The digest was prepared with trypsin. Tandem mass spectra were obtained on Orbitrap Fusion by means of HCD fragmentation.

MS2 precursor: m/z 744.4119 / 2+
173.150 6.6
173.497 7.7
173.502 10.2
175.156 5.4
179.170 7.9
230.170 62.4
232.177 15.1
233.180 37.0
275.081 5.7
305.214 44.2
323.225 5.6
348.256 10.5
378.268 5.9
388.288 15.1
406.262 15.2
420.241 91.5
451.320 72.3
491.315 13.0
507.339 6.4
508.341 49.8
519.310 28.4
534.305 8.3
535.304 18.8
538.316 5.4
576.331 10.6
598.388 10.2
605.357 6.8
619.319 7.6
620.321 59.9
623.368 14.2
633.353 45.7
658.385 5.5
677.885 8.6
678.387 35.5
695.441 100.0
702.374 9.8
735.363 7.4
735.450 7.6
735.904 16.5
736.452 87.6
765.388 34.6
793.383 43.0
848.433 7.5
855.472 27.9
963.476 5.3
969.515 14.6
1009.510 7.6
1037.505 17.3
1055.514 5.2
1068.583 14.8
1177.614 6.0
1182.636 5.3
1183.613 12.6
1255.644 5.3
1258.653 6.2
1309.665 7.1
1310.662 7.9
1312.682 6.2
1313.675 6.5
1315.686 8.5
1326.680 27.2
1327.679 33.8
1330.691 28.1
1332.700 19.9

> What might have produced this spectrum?
1) (+304.21)-DVNC(+57.02)PFK(+304.21) 99%

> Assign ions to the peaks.
y1 (451.320); y2 (598.388); y3 (695.441); y4 (855.472); y5 (969.515); y6 (1068.583); b1 (420.241); b2 (519.310); b3 (633.353); b4 (793.383); b6 (1037.505); a2 (491.315); a3 (605.357); a4 (765.388); a6 (1009.510); parent-NH3++ (735.904); cleaved tag (305.214)

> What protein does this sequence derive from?
RNA transcription, translation and transport factor protein (Rtraf, Q6QI16), residues 100 to 106; it is shared, with other genes numbering 1.

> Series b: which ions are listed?
b1, b2, b3, b4 and b6.